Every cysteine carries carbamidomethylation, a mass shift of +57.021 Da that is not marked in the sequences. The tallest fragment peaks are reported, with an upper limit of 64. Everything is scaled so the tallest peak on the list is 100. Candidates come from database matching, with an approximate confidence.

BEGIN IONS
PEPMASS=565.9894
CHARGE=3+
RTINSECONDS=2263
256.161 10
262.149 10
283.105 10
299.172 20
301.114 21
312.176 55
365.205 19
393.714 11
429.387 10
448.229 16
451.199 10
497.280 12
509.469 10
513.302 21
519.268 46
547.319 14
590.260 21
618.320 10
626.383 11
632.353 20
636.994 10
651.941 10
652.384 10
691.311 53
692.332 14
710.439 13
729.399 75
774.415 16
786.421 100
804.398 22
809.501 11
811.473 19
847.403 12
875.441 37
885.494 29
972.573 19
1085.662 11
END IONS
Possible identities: {"TLAQVLGQVGPLAWSR": 0.99}
Calculated monoisotopic mass: 1694.9468 Da | Precursor mass error: -0.2 ppm | Backbone bonds with an ion: 9 of 15 | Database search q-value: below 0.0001
Ion assignments: {"262.149": "y2", "299.172": "int. AQV", "365.205": "y6++", "393.714": "y7++", "448.229": "y3", "513.302": "b5", "519.268": "y4", "626.383": "b6", "632.353": "y5", "729.399": "y6", "786.421": "y7", "811.473": "b8", "885.494": "y8"}

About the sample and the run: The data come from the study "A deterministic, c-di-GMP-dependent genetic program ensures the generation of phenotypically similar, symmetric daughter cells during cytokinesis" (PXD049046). Source organism: Myxococcus xanthus. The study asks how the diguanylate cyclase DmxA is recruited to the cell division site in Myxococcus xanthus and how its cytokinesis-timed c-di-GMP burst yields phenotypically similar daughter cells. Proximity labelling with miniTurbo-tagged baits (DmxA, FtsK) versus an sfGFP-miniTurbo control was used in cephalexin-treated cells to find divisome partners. The sample: material: cells; treatment: biotin 100 µM and cephalexin 35 µg/ml; time: 4 h; medium: 1% CTT liquid medium; extract: streptavidin enrichment of biotinylated proteins, on-bead tryptic digest. Enzymatic digestion was performed using trypsin. For these measurements the instrument was Orbitrap Exploris 480 and fragmentation was done by HCD.